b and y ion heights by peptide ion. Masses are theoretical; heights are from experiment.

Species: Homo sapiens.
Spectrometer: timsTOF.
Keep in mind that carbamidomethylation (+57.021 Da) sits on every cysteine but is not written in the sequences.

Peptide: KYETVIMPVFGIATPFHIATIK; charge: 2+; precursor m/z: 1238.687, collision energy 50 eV
432.2816	77	y4
522.2559	51	b4
621.3243	97	b5
682.4246	48	y6
734.4083	82	b6
865.4488	43	b7
926.5458	86	y8
1098.6306	64	y10
1265.6599	100	b11
1415.8046	29	y13

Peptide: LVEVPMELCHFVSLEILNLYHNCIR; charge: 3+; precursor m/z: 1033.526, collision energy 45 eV
342.2024	44	b3
441.2708	61	b4
722.8719	54	y11 2+
862.3988	100	y6
1329.6531	72	y21 2+
1355.6487	68	b11

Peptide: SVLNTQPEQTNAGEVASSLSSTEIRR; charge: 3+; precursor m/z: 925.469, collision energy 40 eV
300.1918	100	b3
515.2824	50	b5
643.3409	53	b6
781.9103	56	y15 2+
869.4363	34	b8
889.4556	29	y17 2+
1018.0062	30	y19 2+
1066.5326	92	y20 2+
1130.5619	87	y21 2+
1181.0857	46	y22 2+

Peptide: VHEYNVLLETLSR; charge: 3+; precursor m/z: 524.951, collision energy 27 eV
262.1510	51	y2
322.1454	100	b5 2+
375.2350	43	y3
476.2827	62	y4
529.2405	38	b4
605.3253	51	y5
643.2834	60	b5
718.4094	77	y6
742.3519	62	b6
831.4935	28	y7
855.4359	67	b7

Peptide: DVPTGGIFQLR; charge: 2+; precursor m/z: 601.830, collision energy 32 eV
416.2616	67	y3
563.3300	100	y4
640.3301	53	b7
733.4355	35	y6
790.4570	71	y7
891.5047	62	y8
915.4570	56	b9
988.5574	75	y9

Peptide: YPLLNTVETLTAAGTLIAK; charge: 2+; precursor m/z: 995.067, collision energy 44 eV
374.2074	45	b3
545.3657	75	y5
601.3344	98	b5
602.3872	38	y6
702.3821	47	b6
801.4505	22	b7
1059.6409	87	y11
1188.6835	100	y12
1615.9265	63	y16

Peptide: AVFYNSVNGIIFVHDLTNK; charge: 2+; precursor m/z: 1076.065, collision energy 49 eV
475.2875	24	y4
590.3144	81	y5
595.2875	53	b5
682.3195	36	b6
727.3734	73	y6
781.3879	50	b7
895.4308	57	b8
973.5101	67	y8
1065.5364	40	b10
1086.5942	26	y9
1178.6205	80	b11
1370.7427	100	y12
1561.8162	39	b14

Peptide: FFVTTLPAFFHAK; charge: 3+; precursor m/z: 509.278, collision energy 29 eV
295.1441	17	b2
355.2088	53	y3
394.2125	15	b3
409.2214	53	y7 2+
495.2602	42	b4
502.2773	87	y4
566.8111	45	y10 2+
649.3456	44	y5
720.3828	54	y6
817.4355	100	y7
930.5196	25	y8
1031.5673	16	y9
1132.6150	17	y10

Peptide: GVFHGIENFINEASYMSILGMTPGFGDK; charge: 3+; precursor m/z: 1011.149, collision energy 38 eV
319.1612	30	y3
441.2245	25	b4
466.2296	51	y4
620.3038	57	y6
677.3307	21	y13 2+
679.3304	36	b12 2+
714.8489	56	b13 2+
721.3516	38	y7
758.3650	23	b14 2+
758.8624	25	y14 2+
839.8967	23	b15 2+
852.3920	18	y8
905.4169	42	b16 2+
909.4135	16	y9
948.9329	40	b17 2+
1005.4749	41	b18 2+
1022.4976	100	y10
1062.0170	26	b19 2+
1090.5277	55	b20 2+
1135.5817	27	y11
1156.0480	20	b21 2+
1206.5718	26	b22 2+
1222.6136	25	y12
1228.6110	28	b11
1255.0981	30	b23 2+
1353.6542	15	y13
1357.6536	20	b12
1516.7174	24	y14

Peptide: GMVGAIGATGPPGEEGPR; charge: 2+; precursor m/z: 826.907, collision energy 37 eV
288.1376	38	b3
329.1932	12	y3
345.1591	29	b4
416.1962	53	b5
458.2358	15	y4
529.2803	16	b6
586.3018	42	b7
587.2784	19	y5
644.2998	14	y6
657.3389	47	b8
741.3526	12	y7
758.3865	38	b9
815.4080	24	b10
838.4053	28	y8
895.4268	100	y9
996.4745	56	y10
1066.5350	18	b13
1067.5116	15	y11
1124.5331	33	y12
1237.6172	29	y13
1324.6202	17	b15
1365.6758	16	y15
1478.6945	14	b17

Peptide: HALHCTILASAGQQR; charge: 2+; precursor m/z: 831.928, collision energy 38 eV
322.1874	100	b3
459.2463	37	b4
488.2576	33	y4
559.2947	42	y5
619.2769	65	b5
717.3638	45	y7
830.4479	36	y8
833.4087	53	b7
943.5320	53	y9
946.4927	32	b8
1017.5298	15	b9
1044.5796	38	y10
1104.5619	36	b10
1204.6102	22	y11
1341.6692	34	y12
1454.7533	31	y13

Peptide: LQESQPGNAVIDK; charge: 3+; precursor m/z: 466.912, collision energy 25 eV
242.1499	100	b2
262.1397	54	y2
375.2238	61	y3
471.2562	94	y9 2+
474.2922	62	y4
545.3293	29	y5
683.3359	27	b6
740.3574	82	b7
925.4374	57	b9
1024.5059	73	b10